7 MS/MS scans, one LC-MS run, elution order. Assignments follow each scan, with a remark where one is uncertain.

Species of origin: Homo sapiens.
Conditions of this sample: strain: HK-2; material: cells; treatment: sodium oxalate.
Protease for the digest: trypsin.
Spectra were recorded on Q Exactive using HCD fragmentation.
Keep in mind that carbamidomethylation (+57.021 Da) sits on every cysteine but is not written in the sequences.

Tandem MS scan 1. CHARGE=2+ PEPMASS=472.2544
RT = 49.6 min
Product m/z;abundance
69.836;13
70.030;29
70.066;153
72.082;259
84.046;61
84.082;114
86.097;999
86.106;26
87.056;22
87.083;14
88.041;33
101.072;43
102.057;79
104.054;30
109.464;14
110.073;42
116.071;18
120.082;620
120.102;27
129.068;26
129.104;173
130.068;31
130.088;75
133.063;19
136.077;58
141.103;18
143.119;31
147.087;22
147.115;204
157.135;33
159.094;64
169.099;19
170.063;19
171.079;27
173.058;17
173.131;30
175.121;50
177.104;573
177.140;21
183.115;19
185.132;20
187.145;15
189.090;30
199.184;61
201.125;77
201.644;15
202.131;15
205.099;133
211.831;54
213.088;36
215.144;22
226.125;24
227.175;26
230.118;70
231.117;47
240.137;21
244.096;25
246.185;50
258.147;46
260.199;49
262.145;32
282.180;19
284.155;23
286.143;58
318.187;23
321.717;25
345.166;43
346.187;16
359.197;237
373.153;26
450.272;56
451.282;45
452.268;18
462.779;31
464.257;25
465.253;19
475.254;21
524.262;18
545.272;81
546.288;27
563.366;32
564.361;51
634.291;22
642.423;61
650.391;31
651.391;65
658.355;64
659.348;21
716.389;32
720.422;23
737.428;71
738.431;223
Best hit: DGILWPDK, 80%
Neutral mass: 942.494 Da
Fragment annotation: 70.066 imm. P, 84.082 imm. K-NH3, 86.097 imm. L/I, 88.041 a1, 129.104 y1-H2O, 130.088 y1-NH3, 147.115 y1, 159.094 imm. W, 173.058 b2, 258.147 a3, 262.145 y2, 286.143 b3, 359.197 y3, 545.272 y4, 658.355 y5

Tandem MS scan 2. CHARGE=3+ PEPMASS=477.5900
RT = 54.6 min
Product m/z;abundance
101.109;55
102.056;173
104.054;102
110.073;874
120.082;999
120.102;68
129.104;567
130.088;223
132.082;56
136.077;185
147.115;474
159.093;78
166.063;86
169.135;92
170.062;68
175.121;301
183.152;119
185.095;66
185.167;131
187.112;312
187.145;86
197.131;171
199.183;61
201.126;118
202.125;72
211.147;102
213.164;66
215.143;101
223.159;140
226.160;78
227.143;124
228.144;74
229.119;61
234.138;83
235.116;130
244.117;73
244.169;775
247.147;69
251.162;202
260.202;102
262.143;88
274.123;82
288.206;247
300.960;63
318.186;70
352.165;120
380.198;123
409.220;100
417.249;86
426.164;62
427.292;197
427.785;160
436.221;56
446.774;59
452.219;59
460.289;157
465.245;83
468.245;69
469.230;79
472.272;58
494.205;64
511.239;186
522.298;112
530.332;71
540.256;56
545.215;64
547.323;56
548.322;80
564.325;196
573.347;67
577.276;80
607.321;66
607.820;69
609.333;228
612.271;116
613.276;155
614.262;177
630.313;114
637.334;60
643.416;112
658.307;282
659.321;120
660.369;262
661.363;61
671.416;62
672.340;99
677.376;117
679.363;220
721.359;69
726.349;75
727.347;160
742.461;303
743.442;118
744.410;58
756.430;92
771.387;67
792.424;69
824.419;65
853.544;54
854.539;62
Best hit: IHEMFLSTLDPK, 99%
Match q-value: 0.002
Protein: Acyl-coenzyme A thioesterase 9, mitochondrial (ACOT9, Q9Y305)
Neutral mass: 1429.748 Da
Fragment annotation: 101.109 imm. K, 102.056 imm. E, 104.054 imm. M, 110.073 imm. H, 120.082 imm. F, 129.104 y1-H2O, 130.088 y1-NH3, 147.115 y1, 223.159 a2, 227.143 y2-NH3, 244.169 y2, 380.198 b3, 472.272 y4, 511.239 b4, 630.313 a5, 658.307 b5, 659.321 y11(2+), 660.369 y6, 756.430 y7-NH3, 771.387 b6

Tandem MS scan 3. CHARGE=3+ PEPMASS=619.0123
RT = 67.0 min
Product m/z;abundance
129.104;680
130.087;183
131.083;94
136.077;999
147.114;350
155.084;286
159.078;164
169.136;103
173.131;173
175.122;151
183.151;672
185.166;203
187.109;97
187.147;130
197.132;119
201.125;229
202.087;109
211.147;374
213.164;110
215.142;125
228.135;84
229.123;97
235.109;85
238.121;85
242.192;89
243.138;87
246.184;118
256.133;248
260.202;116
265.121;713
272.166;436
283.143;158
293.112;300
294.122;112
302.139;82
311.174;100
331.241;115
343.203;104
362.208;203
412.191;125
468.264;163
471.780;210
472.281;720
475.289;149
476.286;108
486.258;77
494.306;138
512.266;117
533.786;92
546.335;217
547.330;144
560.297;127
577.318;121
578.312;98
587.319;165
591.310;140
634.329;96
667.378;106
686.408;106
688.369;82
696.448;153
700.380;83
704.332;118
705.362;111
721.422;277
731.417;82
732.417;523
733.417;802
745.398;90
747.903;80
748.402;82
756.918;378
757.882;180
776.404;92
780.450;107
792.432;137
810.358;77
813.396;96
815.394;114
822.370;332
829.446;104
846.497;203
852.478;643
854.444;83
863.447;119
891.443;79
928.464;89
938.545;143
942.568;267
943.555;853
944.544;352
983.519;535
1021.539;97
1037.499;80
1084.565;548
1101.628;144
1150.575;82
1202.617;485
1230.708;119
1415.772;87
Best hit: TGLAPGQEYEISLHIVK, 90%
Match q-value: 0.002
Protein: Tenascin (TNC, P24821)
Neutral mass: 1854.015 Da
Fragment annotation: 129.104 y1-H2O, 130.087 y1-NH3, 131.083 a2, 136.077 imm. Y, 147.114 y1, 159.078 b2, 246.184 y2, 272.166 b3, 343.203 b4, 696.448 y6, 747.903 y13-H2O(2+), 748.402 y13-NH3(2+), 756.918 y13(2+), 792.432 y14(2+), 1101.628 y9, 1415.772 y12

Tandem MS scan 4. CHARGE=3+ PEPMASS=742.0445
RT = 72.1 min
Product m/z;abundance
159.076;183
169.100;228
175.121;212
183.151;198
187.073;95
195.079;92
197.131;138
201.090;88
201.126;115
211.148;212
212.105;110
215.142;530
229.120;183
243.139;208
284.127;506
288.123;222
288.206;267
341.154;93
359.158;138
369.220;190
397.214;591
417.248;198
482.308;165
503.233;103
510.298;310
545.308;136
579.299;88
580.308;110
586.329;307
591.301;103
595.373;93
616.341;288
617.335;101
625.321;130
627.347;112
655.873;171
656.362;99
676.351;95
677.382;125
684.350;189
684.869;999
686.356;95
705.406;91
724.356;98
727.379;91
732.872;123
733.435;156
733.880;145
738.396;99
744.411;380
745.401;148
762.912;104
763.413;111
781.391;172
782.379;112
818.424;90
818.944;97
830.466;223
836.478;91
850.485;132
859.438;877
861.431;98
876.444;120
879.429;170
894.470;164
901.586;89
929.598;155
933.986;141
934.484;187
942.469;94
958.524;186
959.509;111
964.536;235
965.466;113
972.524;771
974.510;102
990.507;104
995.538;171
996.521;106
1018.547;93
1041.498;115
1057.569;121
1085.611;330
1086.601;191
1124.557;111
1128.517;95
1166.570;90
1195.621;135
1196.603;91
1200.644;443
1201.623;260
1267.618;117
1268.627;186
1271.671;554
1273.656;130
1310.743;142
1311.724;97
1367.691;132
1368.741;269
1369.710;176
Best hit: NPETEEDVGPVVQHIYELR, 90%
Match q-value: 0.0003
Protein: Integrin alpha-V (ITGAV, P06756)
Neutral mass: 2223.112 Da
Fragment annotation: 175.121 y1, 195.079 b2-NH3, 212.105 b2, 288.206 y2, 341.154 b3, 417.248 y3, 580.308 y4, 627.347 y10(2+), 655.873 y11(2+), 705.406 y12(2+), 762.912 y13(2+), 763.413 y13(2+) iso1, 818.424 y14-H2O(2+), 818.944 y14-NH3(2+), 830.466 y6, 933.986 y16-NH3(2+), 934.484 y16-NH3(2+) iso1, 942.469 y16(2+), 958.524 y7, 1057.569 y8, 1310.743 y11

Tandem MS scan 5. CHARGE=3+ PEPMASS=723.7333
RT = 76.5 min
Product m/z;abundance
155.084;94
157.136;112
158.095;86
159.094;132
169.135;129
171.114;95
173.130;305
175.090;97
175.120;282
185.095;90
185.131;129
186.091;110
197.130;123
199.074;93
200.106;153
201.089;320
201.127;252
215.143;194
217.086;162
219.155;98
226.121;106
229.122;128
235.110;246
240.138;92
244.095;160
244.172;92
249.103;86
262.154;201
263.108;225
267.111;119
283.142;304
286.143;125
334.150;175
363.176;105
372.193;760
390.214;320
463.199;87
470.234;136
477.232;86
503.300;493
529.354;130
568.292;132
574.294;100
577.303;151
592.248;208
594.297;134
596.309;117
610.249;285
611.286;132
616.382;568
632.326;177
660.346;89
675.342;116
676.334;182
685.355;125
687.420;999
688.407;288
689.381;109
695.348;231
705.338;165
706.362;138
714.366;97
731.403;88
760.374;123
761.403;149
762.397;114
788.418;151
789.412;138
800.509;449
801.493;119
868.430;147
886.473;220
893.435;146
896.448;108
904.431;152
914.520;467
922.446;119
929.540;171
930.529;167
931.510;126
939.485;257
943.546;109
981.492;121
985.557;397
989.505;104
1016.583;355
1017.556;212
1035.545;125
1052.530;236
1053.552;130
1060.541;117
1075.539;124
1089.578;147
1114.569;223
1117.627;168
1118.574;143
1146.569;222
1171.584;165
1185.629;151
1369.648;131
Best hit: SLETEHK(carb)ALTSEIALLQSR, 80%; (carb)-SLETEHKALTSEIALLQSR, 5%
Protein: Dolichyl-diphosphooligosaccharide--protein glycosyltransferase subunit 1 (RPN1, P04843)
Neutral mass: 2168.178 Da
Fragment annotation (first sequence): 158.095 y1-NH3, 173.130 a2, 175.120 y1, 201.127 b2, 262.154 y2, 372.193 y3-H2O, 390.214 y3, 470.234 b8(2+), 503.300 y4, 568.292 b10-H2O(2+), 577.303 b10(2+), 616.382 y5, 676.334 b12-H2O(2+), 687.420 y6, 800.509 y7, 868.430 b7, 922.446 b8-NH3, 929.540 y8, 989.505 b18-NH3(2+), 1016.583 y9, 1052.530 b9, 1117.627 y10, 1369.648 b12

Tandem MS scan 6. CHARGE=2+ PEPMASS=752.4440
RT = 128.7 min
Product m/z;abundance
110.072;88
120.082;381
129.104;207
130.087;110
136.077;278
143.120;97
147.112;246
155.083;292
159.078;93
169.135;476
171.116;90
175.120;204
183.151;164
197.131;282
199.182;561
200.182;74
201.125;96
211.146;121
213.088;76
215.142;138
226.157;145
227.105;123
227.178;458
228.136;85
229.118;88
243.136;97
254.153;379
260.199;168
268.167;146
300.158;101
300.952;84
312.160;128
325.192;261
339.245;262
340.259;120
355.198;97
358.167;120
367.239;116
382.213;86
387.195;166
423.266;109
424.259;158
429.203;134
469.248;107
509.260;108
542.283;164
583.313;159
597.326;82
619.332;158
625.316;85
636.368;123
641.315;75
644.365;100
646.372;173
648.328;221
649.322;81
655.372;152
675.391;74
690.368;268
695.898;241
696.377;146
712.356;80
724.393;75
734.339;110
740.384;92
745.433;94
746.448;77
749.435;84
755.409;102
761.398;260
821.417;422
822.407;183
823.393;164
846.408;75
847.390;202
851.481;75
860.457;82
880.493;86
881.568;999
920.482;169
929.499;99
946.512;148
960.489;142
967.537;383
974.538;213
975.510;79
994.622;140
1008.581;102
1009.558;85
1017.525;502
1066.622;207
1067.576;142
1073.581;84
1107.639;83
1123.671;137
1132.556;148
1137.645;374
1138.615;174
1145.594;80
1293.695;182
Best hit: LPGVAVSMLNVYLK, 99%
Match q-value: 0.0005
Protein: Cytochrome c oxidase subunit 6A1, mitochondrial (COX6A1, P12074)
Neutral mass: 1502.873 Da
Fragment annotation: 129.104 y1-H2O, 130.087 y1-NH3, 136.077 imm. Y, 147.112 y1, 183.151 a2, 211.146 b2, 260.199 y2, 268.167 b3, 367.239 b4, 423.266 y3, 636.368 y5, 695.898 y13(2+), 755.409 b8, 880.493 y7, 967.537 y8, 1066.622 y9, 1137.645 y10

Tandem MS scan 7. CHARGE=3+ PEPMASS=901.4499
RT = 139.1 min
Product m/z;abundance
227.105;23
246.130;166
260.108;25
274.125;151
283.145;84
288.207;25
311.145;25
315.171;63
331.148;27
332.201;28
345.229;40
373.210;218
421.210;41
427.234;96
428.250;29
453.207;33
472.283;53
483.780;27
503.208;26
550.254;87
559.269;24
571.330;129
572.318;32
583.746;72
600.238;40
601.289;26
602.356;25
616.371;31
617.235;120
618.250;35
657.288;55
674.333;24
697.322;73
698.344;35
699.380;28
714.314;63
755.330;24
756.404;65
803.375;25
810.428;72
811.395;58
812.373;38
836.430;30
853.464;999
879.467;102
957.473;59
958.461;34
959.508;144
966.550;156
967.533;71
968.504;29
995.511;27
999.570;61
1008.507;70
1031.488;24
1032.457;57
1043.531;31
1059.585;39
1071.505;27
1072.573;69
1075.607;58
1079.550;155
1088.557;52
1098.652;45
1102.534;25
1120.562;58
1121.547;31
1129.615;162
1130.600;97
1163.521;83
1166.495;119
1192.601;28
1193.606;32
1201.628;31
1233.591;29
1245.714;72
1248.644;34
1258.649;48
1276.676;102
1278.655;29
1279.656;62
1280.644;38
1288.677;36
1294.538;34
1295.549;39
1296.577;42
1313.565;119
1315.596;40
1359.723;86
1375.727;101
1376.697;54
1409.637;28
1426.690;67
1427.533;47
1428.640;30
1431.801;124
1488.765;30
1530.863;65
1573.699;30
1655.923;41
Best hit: CLGN(deam)GNPPPEEFLFYLPGQPEGIR, 85%; CLGNGN(deam)PPPEEFLFYLPGQPEGIR, 10%
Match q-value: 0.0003
Protein: CD166 antigen (ALCAM, Q13740)
Neutral mass: 2701.328 Da
Fragment annotation (first sequence): 227.105 internal PE, 246.130 a2, 274.125 b2, 283.145 internal PGQ, 288.207 y2, 311.145 internal FY, 331.148 b3, 345.229 y3, 427.234 y8(2+), 453.207 internal PPEE, 483.780 y9(2+), 503.208 b5, 550.254 internal PPPEE, 571.330 y5, 617.235 b6, 699.380 y6, 756.404 y7, 836.430 y8-NH3, 853.464 y8, 966.550 y9, 1043.531 y18(2+), 1120.562 y20-NH3(2+), 1129.615 y10, 1166.495 b11, 1258.649 y11-H2O, 1276.676 y11, 1295.549 b12-H2O, 1313.565 b12, 1409.637 b13-NH3, 1573.699 b14